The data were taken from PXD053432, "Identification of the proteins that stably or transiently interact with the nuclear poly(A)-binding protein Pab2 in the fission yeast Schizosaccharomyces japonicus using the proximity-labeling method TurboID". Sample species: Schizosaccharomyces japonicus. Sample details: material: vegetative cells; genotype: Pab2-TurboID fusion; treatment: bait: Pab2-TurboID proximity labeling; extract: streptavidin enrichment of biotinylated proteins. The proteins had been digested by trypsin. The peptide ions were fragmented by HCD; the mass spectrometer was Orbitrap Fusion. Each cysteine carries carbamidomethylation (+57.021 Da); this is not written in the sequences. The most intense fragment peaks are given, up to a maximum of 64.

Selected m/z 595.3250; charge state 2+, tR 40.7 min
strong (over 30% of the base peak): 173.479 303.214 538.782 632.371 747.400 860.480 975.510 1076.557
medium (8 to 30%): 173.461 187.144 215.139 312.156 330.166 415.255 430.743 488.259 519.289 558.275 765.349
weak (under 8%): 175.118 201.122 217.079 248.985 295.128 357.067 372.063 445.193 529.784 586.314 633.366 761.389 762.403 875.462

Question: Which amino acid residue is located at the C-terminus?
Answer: Arginine (R).

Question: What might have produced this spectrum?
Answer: {"ITDIDLTDKR": 0.99}

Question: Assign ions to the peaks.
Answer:
175.118	y1 +R
303.214	y2 +K
519.289	y4 +TD
632.371	y5 +L
747.400	y6 +D
860.480	y7 +I
430.743	y7²⁺
975.510	y8 +D
488.259	y8²⁺
1076.557	y9 +T
538.782	y9²⁺
215.139	b2 +IT
330.166	b3 +D
558.275	b5 +ID
312.156	b3-H2O
187.144	a2
586.314	parent-H2O²⁺
445.193	int. TDID

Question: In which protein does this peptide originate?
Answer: Phosphoglycerate kinase (pgk1, B6K4U7), residues 9 to 18.

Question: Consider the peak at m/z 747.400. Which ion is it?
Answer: Peak m/z 747.400 -> y6: the last 6 residues (DLTDKR), charge 1+.